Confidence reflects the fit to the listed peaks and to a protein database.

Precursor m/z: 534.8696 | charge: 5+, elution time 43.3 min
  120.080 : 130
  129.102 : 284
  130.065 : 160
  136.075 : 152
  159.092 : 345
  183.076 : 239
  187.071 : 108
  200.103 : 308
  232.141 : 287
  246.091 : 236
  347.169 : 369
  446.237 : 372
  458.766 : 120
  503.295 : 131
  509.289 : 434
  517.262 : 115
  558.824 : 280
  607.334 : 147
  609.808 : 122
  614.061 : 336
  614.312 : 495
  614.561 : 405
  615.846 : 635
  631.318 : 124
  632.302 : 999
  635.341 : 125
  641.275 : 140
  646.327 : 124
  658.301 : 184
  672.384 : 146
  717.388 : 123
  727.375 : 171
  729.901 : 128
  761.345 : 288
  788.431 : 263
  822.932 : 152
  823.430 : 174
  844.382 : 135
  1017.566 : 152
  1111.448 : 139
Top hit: AQQYFEKMDADINVTKADVEKAR
Confidence: almost certain
Molecular formula: C115H184N32O39S
Theoretical neutral mass: 2669.3119 Da
Precursor mass error: -0.1 ppm
Intensity explained: 41%
Backbone bonds with an ion: 13 of 22
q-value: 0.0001
Measured neutral mass: 2669.312 Da
Matched peaks: {"y11^2": 615.846, "y9^2": 509.289, "b2": 200.103, "y10^2": 558.824, "y7": 788.431, "b2-NH3": 183.076, "y15^2+i": 823.430, "y19^3": 727.375, "y9": 1017.566, "imm(Y)": 136.075, "y15^2": 822.932, "y11-NH3^2": 607.334, "y12^2": 672.384, "y4": 503.295, "imm(F)": 120.080, "y13^2": 729.901, "y17^3": 635.341, "y6": 717.388, "y8^2": 458.766}

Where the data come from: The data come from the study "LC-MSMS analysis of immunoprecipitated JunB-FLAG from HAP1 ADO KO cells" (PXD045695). The sample was taken from Homo sapiens. The study asks whether N-terminal cysteine proteins are acetylated by NatA or oxidised by the oxygen-sensing enzyme ADO. Here, FLAG-tagged JunB was immunoprecipitated from ADO knockout HAP1 cells treated with control siRNA or siRNA against NAA10 or NAA20, with two biological replicates each. The JunB N-terminal acetylation status was then determined by LC-MS/MS. Sample conditions: strain: HAP1; material: cells; genotype: ADO knockout, transfected with JUNB-FLAG plasmid; health: chronic myelogenous leukemia derived cell line; treatment: non-targeting control siRNA; dose: 25 nM siRNA; medium: IMDM; extract: JUNB-FLAG immunoprecipitation (Flag-Trap), Arg-C digest. Spectra were recorded on Orbitrap Eclipse using HCD fragmentation.